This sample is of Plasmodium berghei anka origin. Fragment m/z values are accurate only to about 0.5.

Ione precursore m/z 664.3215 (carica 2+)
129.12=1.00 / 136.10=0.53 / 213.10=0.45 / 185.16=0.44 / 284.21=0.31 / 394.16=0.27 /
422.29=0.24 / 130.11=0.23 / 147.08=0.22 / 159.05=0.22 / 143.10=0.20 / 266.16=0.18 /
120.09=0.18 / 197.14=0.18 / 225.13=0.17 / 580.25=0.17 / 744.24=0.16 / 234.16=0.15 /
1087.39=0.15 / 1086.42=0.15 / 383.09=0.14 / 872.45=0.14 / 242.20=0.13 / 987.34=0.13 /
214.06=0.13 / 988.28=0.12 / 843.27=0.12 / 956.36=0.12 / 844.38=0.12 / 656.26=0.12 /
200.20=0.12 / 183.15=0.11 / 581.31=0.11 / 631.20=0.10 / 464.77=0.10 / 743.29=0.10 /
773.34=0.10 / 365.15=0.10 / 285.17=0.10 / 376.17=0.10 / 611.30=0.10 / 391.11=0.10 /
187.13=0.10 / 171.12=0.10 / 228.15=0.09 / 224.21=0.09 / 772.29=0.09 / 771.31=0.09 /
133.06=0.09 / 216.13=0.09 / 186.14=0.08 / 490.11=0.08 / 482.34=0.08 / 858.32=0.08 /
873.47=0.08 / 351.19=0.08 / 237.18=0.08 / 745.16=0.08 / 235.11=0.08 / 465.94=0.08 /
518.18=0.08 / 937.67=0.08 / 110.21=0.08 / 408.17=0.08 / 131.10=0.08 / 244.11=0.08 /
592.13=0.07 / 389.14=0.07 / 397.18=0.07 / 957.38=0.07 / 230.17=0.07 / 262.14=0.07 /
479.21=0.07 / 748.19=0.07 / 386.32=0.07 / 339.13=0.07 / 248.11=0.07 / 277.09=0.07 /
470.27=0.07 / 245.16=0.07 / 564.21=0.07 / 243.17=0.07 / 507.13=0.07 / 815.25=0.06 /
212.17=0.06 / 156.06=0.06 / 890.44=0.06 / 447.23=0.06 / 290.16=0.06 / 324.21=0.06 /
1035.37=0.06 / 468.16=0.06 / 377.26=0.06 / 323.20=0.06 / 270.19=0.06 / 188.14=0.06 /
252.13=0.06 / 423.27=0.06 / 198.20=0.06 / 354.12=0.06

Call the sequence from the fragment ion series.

For the precursor at m/z 664.3215 in charge state 2+, the neutral mass is 1326.628 Da.

With water plus a proton (19.018) as the starting point, the y ladder from the C-terminus reads:
y1 147.08: +128.06 = K/Q
y2 234.16: +87.08 = S
y3 394.16: +160.00 = C(+57.02)
y4 580.25: +186.09 = W
y5 743.29: +163.04 = Y
y6 858.32: +115.03 = D
y7 987.34: +129.02 = E
y8 1086.42: +99.08 = V
From the final y ion to the full peptide (MH+): 241.22 = a gap, perhaps K/Q + L/I

Beginning at a proton (1.007), read the b ions from the N-terminus:
b2 242.20: +241.19 = a gap, perhaps K/Q + L/I
b4 470.27: +228.07 = a gap, perhaps D + L/I, or E + V, or M + P, or N + N

Together the steps give <gap 241.19>VEDYWC[Carbamidomethyl]S(K/Q), with each open stretch written as its mass.

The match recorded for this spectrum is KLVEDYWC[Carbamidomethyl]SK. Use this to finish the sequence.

Gap 241.19 -> KL (241.179)
The peptide's calculated mass is 1326.628 Da.

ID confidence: high
Peak identities:
129.12	y1-H2O
136.10	imm(Y)
147.08	y1
159.05	imm(W)
216.13	y2-H2O
224.21	b2-H2O
225.13	b2-NH3
234.16	y2
242.20	b2
284.21	b5-H2O²⁺
323.20	b3-H2O
324.21	b3-NH3
376.17	y3-H2O
394.16	y3
470.27	b4
580.25	y4
743.29	y5
858.32	y6
987.34	y7
1086.42	y8